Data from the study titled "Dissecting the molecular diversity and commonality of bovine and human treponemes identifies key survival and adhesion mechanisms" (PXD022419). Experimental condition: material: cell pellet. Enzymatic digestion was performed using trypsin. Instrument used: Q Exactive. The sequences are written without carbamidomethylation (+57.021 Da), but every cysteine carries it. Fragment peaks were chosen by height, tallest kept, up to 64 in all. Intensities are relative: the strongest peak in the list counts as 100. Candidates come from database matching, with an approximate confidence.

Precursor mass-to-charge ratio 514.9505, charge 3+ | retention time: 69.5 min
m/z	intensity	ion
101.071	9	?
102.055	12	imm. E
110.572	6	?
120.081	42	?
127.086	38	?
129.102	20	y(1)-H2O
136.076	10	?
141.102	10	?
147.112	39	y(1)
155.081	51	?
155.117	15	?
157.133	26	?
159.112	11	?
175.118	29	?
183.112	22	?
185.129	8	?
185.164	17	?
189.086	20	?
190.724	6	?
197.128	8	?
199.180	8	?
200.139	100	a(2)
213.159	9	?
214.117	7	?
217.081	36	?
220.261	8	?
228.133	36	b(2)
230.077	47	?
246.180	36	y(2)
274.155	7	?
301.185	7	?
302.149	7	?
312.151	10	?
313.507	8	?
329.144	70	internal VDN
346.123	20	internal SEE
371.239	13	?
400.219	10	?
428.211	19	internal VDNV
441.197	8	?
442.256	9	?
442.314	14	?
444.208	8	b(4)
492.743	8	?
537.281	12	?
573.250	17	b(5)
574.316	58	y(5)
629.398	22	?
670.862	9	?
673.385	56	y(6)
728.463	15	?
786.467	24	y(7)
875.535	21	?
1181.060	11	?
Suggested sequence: NISEELALVDNVVK
Conf.: 0.99
PTMs: none | Monoisotopic mass: 1541.8301 Da | Matched intensity: 45% | Source protein: SSD domain-containing protein (HMPREF9195_01202, A0AA87NQB9) | Location: 84-97